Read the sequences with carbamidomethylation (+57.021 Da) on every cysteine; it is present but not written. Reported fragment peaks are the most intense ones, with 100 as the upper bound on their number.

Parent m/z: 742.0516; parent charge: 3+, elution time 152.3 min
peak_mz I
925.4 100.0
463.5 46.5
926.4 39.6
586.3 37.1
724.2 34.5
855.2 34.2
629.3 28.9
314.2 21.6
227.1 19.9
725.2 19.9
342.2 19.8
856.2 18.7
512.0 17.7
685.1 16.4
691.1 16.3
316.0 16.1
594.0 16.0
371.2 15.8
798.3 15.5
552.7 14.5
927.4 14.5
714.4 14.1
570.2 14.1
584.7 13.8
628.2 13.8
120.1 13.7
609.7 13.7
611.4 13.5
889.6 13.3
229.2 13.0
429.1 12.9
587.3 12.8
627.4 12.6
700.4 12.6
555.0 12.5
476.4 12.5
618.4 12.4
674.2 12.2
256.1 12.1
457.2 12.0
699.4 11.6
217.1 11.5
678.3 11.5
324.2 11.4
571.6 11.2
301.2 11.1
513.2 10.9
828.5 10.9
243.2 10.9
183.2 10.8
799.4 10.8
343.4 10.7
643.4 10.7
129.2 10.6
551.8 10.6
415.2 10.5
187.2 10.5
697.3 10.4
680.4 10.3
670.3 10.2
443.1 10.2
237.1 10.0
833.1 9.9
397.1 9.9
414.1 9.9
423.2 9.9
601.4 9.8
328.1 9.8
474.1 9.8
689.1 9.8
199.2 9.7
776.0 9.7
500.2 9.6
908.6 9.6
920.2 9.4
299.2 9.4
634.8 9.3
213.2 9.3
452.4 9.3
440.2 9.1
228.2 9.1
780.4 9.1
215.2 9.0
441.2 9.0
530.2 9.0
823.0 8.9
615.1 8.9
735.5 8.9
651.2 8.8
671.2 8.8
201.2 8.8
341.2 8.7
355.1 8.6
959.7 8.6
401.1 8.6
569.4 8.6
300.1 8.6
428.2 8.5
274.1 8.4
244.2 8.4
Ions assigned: 586.3 is y5, 699.4 is y6 +L, 828.5 is y7 +E, 925.4 is y8 +P, 463.5 is y8^2, 227.1 is b2 +PE, 342.2 is b3 +D, 457.2 is b4 +D, 570.2 is b5 +L, 685.1 is b6 +D, 798.3 is b7 +L, 855.2 is b8 +G, 594.0 is b11^2 +PFS, 120.1 is immonium F, 587.3 is y5 isotope, 856.2 is b8 isotope, 926.4 is y8 isotope
Top hit: PEDDLDLGPFSLPELPLQTK
Reliability: confident, 99%
Modifications: none; Chemical formula: C101H158N22O34; Precursor error: +0.8 ppm; Share of listed intensity explained: 31%; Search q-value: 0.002; Specificity: one end was not made by the enzyme; Order not shown by the fragments: P1-E2, P9-S11, P16-K20

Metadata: Digestion: trypsin. Fragmentation mode: HCD. Expect fragment mass errors of up to 0.5 m/z.